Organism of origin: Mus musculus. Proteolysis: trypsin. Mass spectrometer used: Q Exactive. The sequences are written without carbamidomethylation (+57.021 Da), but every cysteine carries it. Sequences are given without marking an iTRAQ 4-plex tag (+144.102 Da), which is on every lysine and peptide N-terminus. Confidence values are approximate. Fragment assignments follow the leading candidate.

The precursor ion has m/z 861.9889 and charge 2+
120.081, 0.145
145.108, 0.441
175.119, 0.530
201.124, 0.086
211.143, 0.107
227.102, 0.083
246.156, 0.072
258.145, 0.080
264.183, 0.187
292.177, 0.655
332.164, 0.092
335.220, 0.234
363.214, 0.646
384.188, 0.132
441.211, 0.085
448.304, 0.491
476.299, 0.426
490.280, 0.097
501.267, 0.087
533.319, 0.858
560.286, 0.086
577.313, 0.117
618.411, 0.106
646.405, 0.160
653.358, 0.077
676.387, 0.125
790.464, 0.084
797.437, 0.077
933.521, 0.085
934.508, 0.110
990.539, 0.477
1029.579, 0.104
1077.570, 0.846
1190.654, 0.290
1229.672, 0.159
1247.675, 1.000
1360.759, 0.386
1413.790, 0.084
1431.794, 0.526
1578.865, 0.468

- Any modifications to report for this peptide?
  None to report.

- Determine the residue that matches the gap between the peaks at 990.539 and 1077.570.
  Difference 87.031, in line with serine (S) (residue mass 87.032).

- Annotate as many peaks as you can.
  imm(F) 120.081, whole tag 145.108, y1+ 175.119, LS internal 201.124, y2+ 246.156, GLS internal 258.145, a1+ 264.183, b1+ 292.177, SML internal 332.164, a2+ 335.220, b2+ 363.214, a3+ 448.304, b3+ 476.299, y4+ 490.280, b4+ 533.319, y5-NH3+ 560.286, y5+ 577.313, a5+ 618.411, b5+ 646.405, y6+ 676.387, b7+ 790.464, y9+ 933.521, b9+ 934.508, y10+ 990.539, b10-H2O+ 1029.579, y11+ 1077.570, y12+ 1190.654, y13-H2O+ 1229.672, y13+ 1247.675, y14+ 1360.759, y15-H2O+ 1413.790, y15+ 1431.794

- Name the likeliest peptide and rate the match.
  FALGLSGGSLVSMLAR (99%)

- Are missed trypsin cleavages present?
  Missed cleavages: none.

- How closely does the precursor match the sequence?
  The expected m/z is 861.9883, making the error +0.7 ppm.